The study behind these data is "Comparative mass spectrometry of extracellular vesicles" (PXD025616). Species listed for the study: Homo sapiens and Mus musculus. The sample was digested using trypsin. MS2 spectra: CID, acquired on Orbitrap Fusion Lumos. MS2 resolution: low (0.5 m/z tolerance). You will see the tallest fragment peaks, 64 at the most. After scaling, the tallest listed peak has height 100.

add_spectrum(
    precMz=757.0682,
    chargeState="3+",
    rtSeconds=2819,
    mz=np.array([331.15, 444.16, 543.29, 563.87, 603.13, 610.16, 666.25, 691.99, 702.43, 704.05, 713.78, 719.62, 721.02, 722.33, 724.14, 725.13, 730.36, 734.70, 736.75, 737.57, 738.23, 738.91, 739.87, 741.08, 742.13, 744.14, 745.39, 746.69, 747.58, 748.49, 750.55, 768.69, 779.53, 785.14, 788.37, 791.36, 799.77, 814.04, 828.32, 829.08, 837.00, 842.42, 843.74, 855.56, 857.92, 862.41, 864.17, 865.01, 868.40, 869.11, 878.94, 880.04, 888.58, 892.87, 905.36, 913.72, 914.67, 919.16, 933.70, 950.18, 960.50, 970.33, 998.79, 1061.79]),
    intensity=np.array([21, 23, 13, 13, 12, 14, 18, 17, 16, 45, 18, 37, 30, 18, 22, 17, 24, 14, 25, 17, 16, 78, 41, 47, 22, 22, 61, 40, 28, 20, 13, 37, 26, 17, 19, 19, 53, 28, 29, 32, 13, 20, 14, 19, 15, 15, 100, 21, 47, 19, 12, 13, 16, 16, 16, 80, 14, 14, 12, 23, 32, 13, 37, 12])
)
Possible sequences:
1) (ac)-AC(cam)GLVASNLNLKPGEC(cam)LRVR | 0.90
Calculated monoisotopic mass: 2268.1831 Da
Intensity explained: 22%
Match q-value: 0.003
Order taken from the database: A1-G3, V5-S7, N8-R20
Assignments: 785.14 [y13++], 913.72 [y16++ +VAS], 970.33 [y17++ +L], 331.15 [b3+ +(ac)-AC(cam)G], 444.16 [b4+ +L], 543.29 [y4+ or b5+], 666.25 [y18+++ or b18+++], 719.62 [b14++ or y19+++], 864.17 [y15++ or b16++], 998.79 [y18++ or b18++]